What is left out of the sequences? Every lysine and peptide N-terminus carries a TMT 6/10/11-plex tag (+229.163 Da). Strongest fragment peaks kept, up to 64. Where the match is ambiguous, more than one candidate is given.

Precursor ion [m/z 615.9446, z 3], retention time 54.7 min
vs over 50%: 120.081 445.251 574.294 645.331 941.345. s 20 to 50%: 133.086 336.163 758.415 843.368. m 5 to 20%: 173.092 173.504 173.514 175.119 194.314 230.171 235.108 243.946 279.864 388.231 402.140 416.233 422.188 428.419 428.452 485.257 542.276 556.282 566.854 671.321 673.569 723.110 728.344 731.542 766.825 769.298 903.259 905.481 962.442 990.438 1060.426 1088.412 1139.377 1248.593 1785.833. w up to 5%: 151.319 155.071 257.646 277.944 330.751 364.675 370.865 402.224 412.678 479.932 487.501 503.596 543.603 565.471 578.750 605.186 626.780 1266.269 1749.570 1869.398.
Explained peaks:
- 120.081: F immonium
- 175.119: y1
- 230.171: cleaved tag
- 388.231: y4
- 416.233: b2
- 445.251: y5
- 485.257: b3-H3PO4
- 542.276: b4-H3PO4
- 556.282: y6-H2O
- 574.294: y6
- 645.331: y7
- 671.321: b5-H3PO4
- 728.344: b6-H3PO4
- 758.415: y8
- 769.298: b5
- 843.368: b7-H3PO4
- 905.481: y9
- 941.345: b7
- 990.438: b8-H3PO4
- 1088.412: b8
Peptide: ADS(+79.97)GEGDFLAEGGGVR (confidence 99%)
Modified residues: phosphorylation on S3 | Explained intensity: 66% | Bond coverage: 9 of 15 | Precursor neutral mass: 1844.812 Da | Cleavage: one end was not made by the enzyme | Stretches of unproven order: A1-D2, S3-E5, G6-D7, G13-V15

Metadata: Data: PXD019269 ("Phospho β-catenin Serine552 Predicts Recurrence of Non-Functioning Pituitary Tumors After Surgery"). The biological material was derived from Homo sapiens. Conditions of this sample: material: pituitary tumour tissue; clinical group: non-functioning pituitary tumour; extract: TiO2 phosphopeptide enrichment; tmt channels: non-invasive/non-recurrent (126), invasive (127, 129), recurrent (130); fraction: bRPLC fraction 11. The protease used was trypsin. Run on LTQ Orbitrap, fragmented with HCD.